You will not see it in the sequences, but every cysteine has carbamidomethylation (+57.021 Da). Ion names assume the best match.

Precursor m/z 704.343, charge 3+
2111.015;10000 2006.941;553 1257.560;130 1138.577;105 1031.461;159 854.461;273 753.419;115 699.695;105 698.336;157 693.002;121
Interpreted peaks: y6 = 753.419 | y7 = 854.461 | b9 = 1031.461 | b11 = 1257.560 | parent-H2O+++ = 698.336 | parent = 2111.015
Match: GDRPHTYFGPETSASK[hydroxyisobutyryl]FK (long shot)

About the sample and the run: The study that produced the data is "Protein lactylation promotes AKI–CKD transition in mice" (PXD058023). Biological source: Mus musculus. The digestion used trypsin. Acquired on timsTOF Pro. The peak lists were processed by MaxQuant, which moves fragments of known charge to their 1+ m/z.